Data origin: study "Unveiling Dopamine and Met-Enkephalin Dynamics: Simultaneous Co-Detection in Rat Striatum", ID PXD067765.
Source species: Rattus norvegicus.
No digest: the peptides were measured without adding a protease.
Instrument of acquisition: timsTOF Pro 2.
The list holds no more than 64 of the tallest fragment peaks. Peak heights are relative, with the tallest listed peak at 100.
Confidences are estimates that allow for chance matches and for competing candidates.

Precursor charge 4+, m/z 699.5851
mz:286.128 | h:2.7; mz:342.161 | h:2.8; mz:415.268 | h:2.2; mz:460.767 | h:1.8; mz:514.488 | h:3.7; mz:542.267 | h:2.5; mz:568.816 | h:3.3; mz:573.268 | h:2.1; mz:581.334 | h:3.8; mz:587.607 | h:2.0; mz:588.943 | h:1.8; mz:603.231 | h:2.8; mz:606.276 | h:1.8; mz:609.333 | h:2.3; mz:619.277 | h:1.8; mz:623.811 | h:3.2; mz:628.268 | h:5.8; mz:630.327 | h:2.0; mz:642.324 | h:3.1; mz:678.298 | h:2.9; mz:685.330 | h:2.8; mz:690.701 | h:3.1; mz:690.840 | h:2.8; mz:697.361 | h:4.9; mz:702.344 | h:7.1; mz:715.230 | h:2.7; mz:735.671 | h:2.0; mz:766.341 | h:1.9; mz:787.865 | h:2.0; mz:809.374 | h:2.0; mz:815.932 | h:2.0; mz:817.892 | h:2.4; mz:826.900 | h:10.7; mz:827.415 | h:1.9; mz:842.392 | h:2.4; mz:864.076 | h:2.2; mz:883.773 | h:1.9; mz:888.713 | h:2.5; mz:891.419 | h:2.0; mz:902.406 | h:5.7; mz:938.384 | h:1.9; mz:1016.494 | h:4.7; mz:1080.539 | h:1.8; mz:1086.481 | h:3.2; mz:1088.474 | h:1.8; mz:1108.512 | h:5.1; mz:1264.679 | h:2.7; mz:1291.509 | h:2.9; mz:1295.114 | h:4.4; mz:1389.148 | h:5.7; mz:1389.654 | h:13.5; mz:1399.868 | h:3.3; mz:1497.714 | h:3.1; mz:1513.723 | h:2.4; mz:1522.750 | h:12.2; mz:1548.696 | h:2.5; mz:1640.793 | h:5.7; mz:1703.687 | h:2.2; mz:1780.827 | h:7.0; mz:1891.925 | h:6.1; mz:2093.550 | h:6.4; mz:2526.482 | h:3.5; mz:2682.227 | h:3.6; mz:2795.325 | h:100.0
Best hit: LKKEEEEEEEEEEGASKEVTKKTS
Match confidence: 90%
Formula: C115H191N29O51
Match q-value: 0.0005
Precursor neutral mass: 2794.311 Da
Fragment assignments:
460.767	y(8)++
573.268	b(14)+++
623.811	y(12)-H2O++
628.268	b(10)-H2O++
697.361	y(13)++
766.341	b(12)++
809.374	y(21)+++
817.892	y(15)-NH3++
938.384	b(16)++
1264.679	y(12)
1295.114	b(22)++
1522.750	y(14)
1780.827	y(16)
1891.925	y(17)-H2O
2682.227	y(23)
2795.325	precursor